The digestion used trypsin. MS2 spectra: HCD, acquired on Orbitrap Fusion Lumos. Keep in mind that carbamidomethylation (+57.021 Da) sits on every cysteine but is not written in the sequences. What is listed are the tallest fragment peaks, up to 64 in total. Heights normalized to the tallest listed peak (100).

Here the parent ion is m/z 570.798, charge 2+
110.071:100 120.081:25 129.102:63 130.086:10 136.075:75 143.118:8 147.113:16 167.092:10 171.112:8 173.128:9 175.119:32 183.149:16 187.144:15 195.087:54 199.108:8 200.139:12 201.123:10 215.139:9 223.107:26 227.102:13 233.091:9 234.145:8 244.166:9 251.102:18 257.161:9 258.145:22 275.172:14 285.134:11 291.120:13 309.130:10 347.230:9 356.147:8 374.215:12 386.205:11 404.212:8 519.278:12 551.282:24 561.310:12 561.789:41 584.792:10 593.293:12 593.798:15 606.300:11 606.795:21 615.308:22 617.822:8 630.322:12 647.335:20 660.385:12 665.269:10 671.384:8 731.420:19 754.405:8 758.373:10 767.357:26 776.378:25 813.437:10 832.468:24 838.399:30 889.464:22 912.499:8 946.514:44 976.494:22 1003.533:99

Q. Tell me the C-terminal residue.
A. R (arginine).

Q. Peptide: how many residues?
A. 10 amino acid residues.

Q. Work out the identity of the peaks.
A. 175.119 is y1 +R | 561.310 is y4 +SWL | 660.385 is y5 +V | 731.420 is y6 +A | 832.468 is y7 +T | 946.514 is y8 +N | 1003.533 is y9 +G | 195.087 is b2 +HG | 309.130 is b3 +N | 291.120 is b3-18 | 167.092 is a2 | 561.789 is precursor-18^2 | 258.145 is internal-AVS | 386.205 is internal-NTAV | 110.071 is imm. H

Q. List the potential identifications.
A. {"HGNTAVSWLR": "almost certain, 99%"}
Another precursor seems to contribute: YSLEQGDLSK (2+), giving 147.113 is y1 | 234.145 is y2 | 251.102 is b2 | 347.230 is y3 | 519.278 is y5 | 647.335 is y6 | 776.378 is y7 | 889.464 is y8 | 976.494 is y9